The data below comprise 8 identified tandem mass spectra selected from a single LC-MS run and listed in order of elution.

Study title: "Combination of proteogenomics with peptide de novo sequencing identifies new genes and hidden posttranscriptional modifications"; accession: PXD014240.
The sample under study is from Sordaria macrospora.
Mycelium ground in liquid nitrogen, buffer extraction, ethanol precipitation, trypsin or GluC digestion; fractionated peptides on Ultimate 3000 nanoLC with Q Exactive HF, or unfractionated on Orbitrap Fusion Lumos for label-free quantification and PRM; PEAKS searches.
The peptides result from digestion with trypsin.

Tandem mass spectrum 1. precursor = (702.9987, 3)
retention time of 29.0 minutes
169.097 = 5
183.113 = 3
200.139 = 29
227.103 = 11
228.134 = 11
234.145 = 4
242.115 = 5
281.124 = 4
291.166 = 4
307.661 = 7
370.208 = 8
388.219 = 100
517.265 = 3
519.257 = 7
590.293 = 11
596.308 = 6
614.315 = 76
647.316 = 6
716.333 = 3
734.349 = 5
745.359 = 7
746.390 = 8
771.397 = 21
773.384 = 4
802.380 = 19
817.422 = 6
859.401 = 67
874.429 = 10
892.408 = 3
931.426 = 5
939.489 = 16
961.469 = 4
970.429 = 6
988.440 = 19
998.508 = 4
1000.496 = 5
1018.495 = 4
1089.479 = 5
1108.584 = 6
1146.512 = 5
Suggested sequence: NIKEGGFAGSGTEGGMPEPGSK - near certain, 99%
Molecular formula: C88H139N25O33S
Precursor error: +2.6 ppm
Explained intensity: 79%
From protein: Uncharacterized protein (SMACR_06294, A0A8S9A3K9)
Position in protein: 101-122
Order not fixed by the main ion series: N1-I2, K3-F7, G9-S10, S21-K22
What each peak is: a2 at 200.139, PE internal at 227.103, b2 at 228.134, y2 at 234.145, PGS internal at 242.115, y3 at 291.166, y6++ at 307.661, y4-H2O at 370.208, y4 at 388.219, y5 at 517.265, y6-H2O at 596.308, y6 at 614.315, y7 at 745.359, b7 at 746.390, y8 at 802.380, b8 at 817.422, y9 at 859.401, y20-H2O++ at 931.426, b10 at 961.469, y10-H2O at 970.429, y10 at 988.440, b11-H2O at 1000.496, b11 at 1018.495, y11 at 1089.479, y12 at 1146.512

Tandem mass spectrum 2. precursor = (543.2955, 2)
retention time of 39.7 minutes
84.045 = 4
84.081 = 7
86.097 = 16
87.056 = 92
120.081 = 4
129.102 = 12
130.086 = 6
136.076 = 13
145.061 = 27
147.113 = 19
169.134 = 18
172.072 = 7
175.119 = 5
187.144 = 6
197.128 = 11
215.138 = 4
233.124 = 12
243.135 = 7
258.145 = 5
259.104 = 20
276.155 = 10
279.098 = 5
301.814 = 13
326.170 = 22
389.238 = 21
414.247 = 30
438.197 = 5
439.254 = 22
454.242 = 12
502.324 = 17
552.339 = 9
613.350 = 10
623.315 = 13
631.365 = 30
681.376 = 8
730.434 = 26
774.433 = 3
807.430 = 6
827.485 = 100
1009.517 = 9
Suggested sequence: SGNPVEILEK - near certain, 99%
Molecular formula: C47H80N12O17
Precursor error: +0.0 ppm
Explained intensity: 85%
From protein: Methyltransferase (SMACR_07617, A0A8S8ZZH8)
Position in protein: 148-157
Order not fixed by the main ion series: S1-G2
What each peak is: Imm-E-H2O at 84.045, Imm-K-NH3 at 84.081, Imm-L/I at 86.097, Imm-N at 87.056, y1-H2O at 129.102, y1-NH3 at 130.086, b2 at 145.061, y1 at 147.113, PV-CO internal at 169.134, GN internal at 172.072, PV internal at 197.128, EI-CO internal at 215.138, EI internal at 243.135, y2-H2O at 258.145, b3 at 259.104, y2 at 276.155, PVE internal at 326.170, y3 at 389.238, y7++ at 414.247, b5-NH3 at 438.197, PVEI internal at 439.254, y4 at 502.324, PVEIL internal at 552.339, y5-H2O at 613.350, y5 at 631.365, PVEILE internal at 681.376, y6 at 730.434, y7 at 827.485

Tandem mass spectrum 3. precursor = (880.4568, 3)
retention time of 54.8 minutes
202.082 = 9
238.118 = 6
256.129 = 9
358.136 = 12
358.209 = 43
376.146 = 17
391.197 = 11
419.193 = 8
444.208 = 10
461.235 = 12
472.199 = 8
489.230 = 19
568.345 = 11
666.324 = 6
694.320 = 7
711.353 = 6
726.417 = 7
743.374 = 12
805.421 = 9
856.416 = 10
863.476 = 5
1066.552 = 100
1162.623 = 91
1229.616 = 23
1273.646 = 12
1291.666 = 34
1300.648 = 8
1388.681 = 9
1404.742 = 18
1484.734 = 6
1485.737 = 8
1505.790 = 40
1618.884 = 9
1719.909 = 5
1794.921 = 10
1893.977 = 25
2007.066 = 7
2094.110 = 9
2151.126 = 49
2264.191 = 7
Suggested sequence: SSSNIGSISSTITLEPTTHSAPIPNK - near certain, 99%
Molecular formula: C112H187N31O42
Precursor error: +1.4 ppm
Explained intensity: 66%
From protein: Protein-tyrosine-phosphatase (SMACR_08874, A0A8S8ZGP9)
Position in protein: 15-40
Order not fixed by the main ion series: S1-N4, P16-T18, S20-A21, P22-I23, P24-K26
What each peak is: SN internal at 202.082, SAP-H2O internal at 238.118, SAP internal at 256.129, b4-H2O at 358.136, y3 at 358.209, b4 at 376.146, a5 at 461.235, b5-NH3 at 472.199, b5 at 489.230, y5 at 568.345, y7 at 726.417, y8 at 863.476, y11 at 1162.623, y12-H2O at 1273.646, y12 at 1291.666, y13 at 1404.742, y14 at 1505.790, y15 at 1618.884, y16 at 1719.909, y18 at 1893.977, y19 at 2007.066, y20 at 2094.110, y21 at 2151.126, y22 at 2264.191
Probable second peptide in the scan: AGFPSAYPISTQTYTR/2 at m/z 880.43, with b7 at 694.320, y7 at 856.416, y9 at 1066.552, y10 at 1229.616, y11 at 1300.648, y13 at 1484.734

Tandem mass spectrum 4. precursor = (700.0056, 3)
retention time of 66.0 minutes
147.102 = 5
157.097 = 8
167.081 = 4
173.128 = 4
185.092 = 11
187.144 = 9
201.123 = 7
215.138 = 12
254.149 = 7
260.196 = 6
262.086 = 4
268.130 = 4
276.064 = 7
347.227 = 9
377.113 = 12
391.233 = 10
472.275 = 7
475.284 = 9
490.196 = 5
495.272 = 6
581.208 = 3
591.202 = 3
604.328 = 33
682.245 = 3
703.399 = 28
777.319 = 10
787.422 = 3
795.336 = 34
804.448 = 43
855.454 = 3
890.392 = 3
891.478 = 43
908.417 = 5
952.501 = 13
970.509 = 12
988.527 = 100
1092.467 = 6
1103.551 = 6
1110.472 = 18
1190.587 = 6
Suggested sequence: LTGFTC(+57.02)DLSDPSTVEQSLK - near certain, 99%
Molecular formula: C89H144N22O34S
Precursor error: +0.7 ppm
Explained intensity: 89%
From protein: Uncharacterized protein (SMACR_03553, A0A8S9A2I8)
Position in protein: 98-116
Order not fixed by the main ion series: L1-T2, G3-D7, L18-K19
What each peak is: PS-CO internal at 157.097, PS-H2O internal at 167.081, LS-CO internal at 173.128, PS internal at 185.092, a2 at 187.144, LS internal at 201.123, b2 at 215.138, b3-H2O at 254.149, y2 at 260.196, TC(+57.02) internal at 262.086, C(+57.02)D internal at 276.064, y3 at 347.227, TC(+57.02)D internal at 377.113, y4 at 475.284, TC(+57.02)DL internal at 490.196, y5 at 604.328, y6 at 703.399, b7-H2O at 777.319, y7-NH3 at 787.422, b7 at 795.336, y7 at 804.448, b8-H2O at 890.392, y8 at 891.478, b8 at 908.417, y9-H2O at 970.509, y9 at 988.527, b10-H2O at 1092.467, y10 at 1103.551, b10 at 1110.472, y11 at 1190.587

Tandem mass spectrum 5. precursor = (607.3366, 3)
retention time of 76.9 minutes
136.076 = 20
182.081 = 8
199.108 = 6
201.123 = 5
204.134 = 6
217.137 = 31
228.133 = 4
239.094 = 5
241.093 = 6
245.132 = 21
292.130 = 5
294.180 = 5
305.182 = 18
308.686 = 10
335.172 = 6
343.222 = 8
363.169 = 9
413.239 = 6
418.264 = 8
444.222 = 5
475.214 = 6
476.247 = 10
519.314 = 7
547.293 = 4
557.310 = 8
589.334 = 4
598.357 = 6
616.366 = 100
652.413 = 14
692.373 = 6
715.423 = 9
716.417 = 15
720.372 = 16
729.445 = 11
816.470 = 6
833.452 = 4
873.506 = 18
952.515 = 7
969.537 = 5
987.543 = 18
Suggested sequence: MLIAAGYINGSIPTITGK - near certain, 99%
Molecular formula: C82H138N20O24S
Precursor error: -1.9 ppm
Explained intensity: 72%
From protein: dihydroxy-acid dehydratase (SMACR_02039, A0A8S8ZSF6)
Position in protein: 385-402
Order not fixed by the main ion series: M1-L2, I3-G6, G10-S11, G17-K18
What each peak is: Imm-Y at 136.076, PT internal at 199.108, y4-NH3++ at 201.123, y2 at 204.134, a2 at 217.137, IN internal at 228.133, b2 at 245.132, AGY internal at 292.130, y3 at 305.182, y6++ at 308.686, PTIT internal at 413.239, y4 at 418.264, y5 at 519.314, b6 at 557.310, y6-H2O at 598.357, y6 at 616.366, b7 at 720.372, y7 at 729.445, b8 at 833.452, y9 at 873.506, y10-H2O at 969.537, y10 at 987.543

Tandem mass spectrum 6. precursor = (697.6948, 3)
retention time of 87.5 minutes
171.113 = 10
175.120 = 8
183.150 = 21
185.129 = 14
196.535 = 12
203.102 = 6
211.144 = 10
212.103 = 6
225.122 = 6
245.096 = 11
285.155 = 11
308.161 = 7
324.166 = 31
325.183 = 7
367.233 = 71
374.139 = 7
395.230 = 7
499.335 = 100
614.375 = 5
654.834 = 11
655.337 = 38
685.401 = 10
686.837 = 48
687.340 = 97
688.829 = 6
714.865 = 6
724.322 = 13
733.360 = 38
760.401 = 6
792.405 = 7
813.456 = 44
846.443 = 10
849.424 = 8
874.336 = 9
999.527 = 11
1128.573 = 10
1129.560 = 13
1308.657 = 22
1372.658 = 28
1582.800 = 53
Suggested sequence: (-17.03)-QIGINPLPM(+15.99)EWGAADPVKR - near certain, 99%
Molecular formula: C94H147N25O27S
Precursor error: +0.3 ppm
Explained intensity: 51%
From protein: GTP cyclohydrolase II (SMACR_07018, A0A8S8ZCW7)
Position in protein: 104-122
Order not fixed by the main ion series: Q1-I2, G3-I4, P6-L7, P8-M9, G12-A13, A14-D15, P16-K18
What each peak is: y1 at 175.120, b2 at 225.122, GIN internal at 285.155, INP internal at 325.183, a4 at 367.233, PM(+15.99)E internal at 374.139, b4 at 395.230, y4 at 499.335, y12-CH4SO++ at 654.834, y6 at 685.401, y12++ at 686.837, y8 at 813.456, y9 at 999.527, y10 at 1128.573, y12 at 1372.658, y14 at 1582.800

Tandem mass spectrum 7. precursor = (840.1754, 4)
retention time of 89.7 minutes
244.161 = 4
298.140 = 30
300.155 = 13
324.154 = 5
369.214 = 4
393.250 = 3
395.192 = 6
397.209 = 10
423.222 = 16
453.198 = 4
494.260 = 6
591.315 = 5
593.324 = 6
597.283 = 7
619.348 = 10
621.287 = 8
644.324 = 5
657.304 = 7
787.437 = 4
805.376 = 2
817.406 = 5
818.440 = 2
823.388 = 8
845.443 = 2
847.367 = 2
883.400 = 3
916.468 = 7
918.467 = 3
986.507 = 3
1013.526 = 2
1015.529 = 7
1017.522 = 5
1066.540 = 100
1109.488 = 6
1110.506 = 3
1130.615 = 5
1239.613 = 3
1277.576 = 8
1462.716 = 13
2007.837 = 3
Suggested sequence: DLALDEPEPEPAPEPVPVPEAVPEPVAEAEPK - very likely, 90%
Molecular formula: C151H233N33O53
Precursor error: +5.2 ppm
Explained intensity: 72%
From protein: SEC7 domain-containing protein (SMACR_03809, A0A8S9A345)
Position in protein: 1582-1613
Order not fixed by the main ion series: D1-A3, L4-E6, P7-E8, P9-E10, P11-A12, P13-V18, P19-V22, P23-V26, A27-E30, P31-K32
What each peak is: y2 at 244.161, EPA internal at 298.140, b3 at 300.155, PEP internal at 324.154, PVPV internal at 393.250, PEPA internal at 395.192, PEPV internal at 423.222, EPEP internal at 453.198, PVPEA internal at 494.260, PVPEAV internal at 593.324, PVAEAE internal at 597.283, PEPEPA internal at 621.287, y6 at 644.324, b6 at 657.304, b8 at 883.400, y10 at 1066.540, b10 at 1109.488, b12 at 1277.576, y14 at 1462.716

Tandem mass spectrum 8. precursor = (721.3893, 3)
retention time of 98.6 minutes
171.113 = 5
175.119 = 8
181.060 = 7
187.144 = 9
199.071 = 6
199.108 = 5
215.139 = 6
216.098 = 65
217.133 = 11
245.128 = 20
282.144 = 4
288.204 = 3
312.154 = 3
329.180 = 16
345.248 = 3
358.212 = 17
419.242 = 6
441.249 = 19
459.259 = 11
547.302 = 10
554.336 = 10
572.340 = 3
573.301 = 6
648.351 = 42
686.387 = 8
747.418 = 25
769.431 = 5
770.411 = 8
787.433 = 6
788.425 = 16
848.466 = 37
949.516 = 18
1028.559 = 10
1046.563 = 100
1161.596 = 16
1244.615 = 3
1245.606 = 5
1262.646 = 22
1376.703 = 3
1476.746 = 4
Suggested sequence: SQLPFLTITDPTTVTQMIR - near certain, 99%
Molecular formula: C96H160N24O30S
Precursor error: +0.4 ppm
Explained intensity: 89%
From protein: Glycoside hydrolase family 92 protein (SMACR_00804, A0A8S8ZV75)
Position in protein: 371-389
Order not fixed by the main ion series: S1-Q2, P4-F5
What each peak is: PT-CO internal at 171.113, y1 at 175.119, LT-CO internal at 187.144, b2-NH3 at 199.071, PT internal at 199.108, LT internal at 215.139, b2 at 216.098, PF-CO internal at 217.133, PF internal at 245.128, y2 at 288.204, b3-NH3 at 312.154, b3 at 329.180, LPF internal at 358.212, y3 at 419.242, PFLT internal at 459.259, y4 at 547.302, PFLTI internal at 572.340, b5 at 573.301, y5 at 648.351, b6 at 686.387, y6 at 747.418, b7-H2O at 769.431, b7-NH3 at 770.411, b7 at 787.433, y7 at 848.466, y8 at 949.516, y9-H2O at 1028.559, y9 at 1046.563, y10 at 1161.596, y11-H2O at 1244.615, y11-NH3 at 1245.606, y11 at 1262.646